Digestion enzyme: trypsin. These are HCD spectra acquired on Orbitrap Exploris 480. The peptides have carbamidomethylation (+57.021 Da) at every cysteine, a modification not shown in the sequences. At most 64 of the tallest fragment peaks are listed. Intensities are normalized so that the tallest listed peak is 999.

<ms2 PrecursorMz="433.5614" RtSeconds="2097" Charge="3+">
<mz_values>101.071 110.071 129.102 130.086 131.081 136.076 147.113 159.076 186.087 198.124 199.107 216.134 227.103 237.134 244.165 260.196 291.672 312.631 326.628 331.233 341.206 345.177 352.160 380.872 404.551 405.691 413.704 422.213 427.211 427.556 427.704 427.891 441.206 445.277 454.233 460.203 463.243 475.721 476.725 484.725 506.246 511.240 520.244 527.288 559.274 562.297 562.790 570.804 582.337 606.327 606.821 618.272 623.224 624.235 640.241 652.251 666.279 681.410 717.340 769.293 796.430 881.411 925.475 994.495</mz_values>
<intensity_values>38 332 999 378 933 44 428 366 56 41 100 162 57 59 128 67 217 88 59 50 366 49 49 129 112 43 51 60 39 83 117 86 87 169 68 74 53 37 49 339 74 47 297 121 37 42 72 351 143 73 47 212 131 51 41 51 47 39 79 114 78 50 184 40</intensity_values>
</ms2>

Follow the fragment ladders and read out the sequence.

The precursor sits at m/z 433.5614 with charge 3+, so the neutral mass is 1297.662 Da.

Series: y; read from: C-terminus; start: water plus a proton (19.018):
y1 147.113: +128.095 = K
y2 260.196: +113.083 = L/I
y3 331.233: +71.037 = A
y4 445.277: +114.044 = N
y5 582.337: +137.060 = H
y6 681.410: +99.073 = V
y7 796.430: +115.020 = D
y8 925.475: +129.045 = E
The gap from the last y ion to the whole peptide (MH+) is 373.19, which corresponds to a stretch that the mass alone does not identify

b ions in order from the N-terminus, measured from a proton (1.007):
b2 159.076: +158.069 = possibly A + S, or G + T
b(n) 618.272: +459.196 = a stretch that the mass alone does not identify
b(n) 717.340: +99.068 = V

Between the cleavages of b 159.076 and y 925.475, by the precursor mass: 215.13 = possibly K + S

Putting the steps together: [gap 158.069][gap 215.13]EDVHNALK. This is not a full sequence. L is written for L/I.

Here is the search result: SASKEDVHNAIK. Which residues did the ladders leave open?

158.069 = SA (calculated 158.069)
215.13 = SK (calculated 215.127)
Its calculated mass is 1297.663 Da, and the precursor gives 1297.662.

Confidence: 99%
Ion assignments:
110.071: immonium H
129.102: y1-H2O
130.086: y1-NH3
131.081: a2
147.113: y1
159.076: b2
186.087: NA internal
198.124: SK-H2O internal
216.134: SK internal
237.134: VH internal
260.196: y2
291.672: y5²⁺
331.233: y3
341.206: y6²⁺
345.177: SKE internal
352.160: DVH internal
380.872: y10³⁺
404.551: y11³⁺
422.213: VHNA internal
427.556: p-H2O³⁺
427.704: b8²⁺
427.891: p-H2O³⁺ iso1
445.277: y4
454.233: y8-H2O²⁺
460.203: SKED internal
463.243: y8²⁺
475.721: b9-H2O²⁺
484.725: b9²⁺
511.240: b10-H2O²⁺
520.244: b10²⁺
527.288: y9²⁺
570.804: y10²⁺
582.337: y5
606.327: y11²⁺
618.272: b6
681.410: y6
717.340: b7
796.430: y7
925.475: y8